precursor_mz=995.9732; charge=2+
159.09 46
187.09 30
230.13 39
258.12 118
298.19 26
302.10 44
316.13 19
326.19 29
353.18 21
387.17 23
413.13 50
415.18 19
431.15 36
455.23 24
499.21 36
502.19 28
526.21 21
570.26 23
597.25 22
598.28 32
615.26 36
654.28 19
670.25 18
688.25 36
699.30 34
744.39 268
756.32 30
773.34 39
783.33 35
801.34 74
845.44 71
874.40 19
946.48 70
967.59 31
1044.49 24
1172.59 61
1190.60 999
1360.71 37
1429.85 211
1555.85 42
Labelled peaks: 744.39 is y7; 845.44 is y8; 946.48 is y9; 1190.60 is y11; 1360.71 is y13; 258.12 is b2; 387.17 is b3; 502.19 is b4; 688.25 is b6; 801.34 is b7; 1172.59 is y11-18; 670.25 is b6-18; 783.33 is b7-18; 230.13 is a2; 773.34 is a7; 302.10 is int. DEG; 316.13 is int. WE; 415.18 is int. DEGL; 431.15 is int. WED; 499.21 is int. PSNEA; 598.28 is int. PSNEAV; 159.09 is imm. W
Candidate: AWEDEGLPFTTPSNEAVK, secure, 99%
Modifications: none; Calculated monoisotopic mass: 1989.9320 Da; Explained intensity: 76%; Bonds covered: 9 of 17; Neutral mass: 1989.932 Da; Residues the ladder does not order: A1-W2, P8-F9, P12-K18

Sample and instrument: Species of origin: Nematostella vectensis. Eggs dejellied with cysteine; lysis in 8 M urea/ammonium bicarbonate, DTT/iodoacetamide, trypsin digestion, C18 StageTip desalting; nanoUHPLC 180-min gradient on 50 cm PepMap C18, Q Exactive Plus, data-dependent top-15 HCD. For digestion, trypsin was used. Charge deconvolution was applied to those fragments whose charge was readable.